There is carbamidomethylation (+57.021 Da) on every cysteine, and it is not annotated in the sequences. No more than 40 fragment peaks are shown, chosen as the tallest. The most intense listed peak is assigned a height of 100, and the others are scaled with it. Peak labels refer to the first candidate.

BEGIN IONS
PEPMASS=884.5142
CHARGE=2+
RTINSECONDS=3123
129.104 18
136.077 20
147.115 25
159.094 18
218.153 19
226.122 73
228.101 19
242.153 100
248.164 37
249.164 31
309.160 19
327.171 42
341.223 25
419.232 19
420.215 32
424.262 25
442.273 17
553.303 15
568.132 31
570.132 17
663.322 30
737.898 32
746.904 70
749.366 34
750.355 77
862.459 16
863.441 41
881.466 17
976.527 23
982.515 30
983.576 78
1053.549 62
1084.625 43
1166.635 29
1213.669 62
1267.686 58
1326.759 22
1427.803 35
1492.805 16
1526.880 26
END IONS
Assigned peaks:
* 242.15 = b2
* 309.16 = int. TPQ-H2O
* 327.17 = int. TPQ
* 341.22 = b3
* 424.26 = b4-H2O
* 442.27 = b4
* 983.58 = y8
* 1084.63 = y9
* 1213.67 = y10
* 1326.76 = y11
* 1427.80 = y12
* 1526.88 = y13
Best match: IQVTIETPQQTLLQR - good
Chemical formula: C77H134N22O25; Theoretical neutral mass: 1766.9890 Da; Intensity explained: 35%; Bond coverage: 6 of 14; Source protein: Multidrug ABC transporter ATP-binding protein (CKN69_07215, A0A7Z8D0L5); Taxon: Carnobacterium divergens; Measured neutral mass: 1767.014 Da; Residues the ladder does not order: I1-Q2, P8-R15
Further peaks fit a co-eluting peptide: IYPQTIATYNTWVAK/2 at m/z 884.98, with y1 147.12, y2 218.15, y7 881.47, y8 982.52, y9 1053.55, y10 1166.64, y11 1267.69, y13 1492.81

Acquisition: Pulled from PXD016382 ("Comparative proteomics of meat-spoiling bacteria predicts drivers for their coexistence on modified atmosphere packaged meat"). The sample: material: bacterial cells; medium: meat simulation medium; time: exponential growth phase. The protease used was trypsin. Precursors were fragmented using HCD; instrument: Q Exactive HF-X.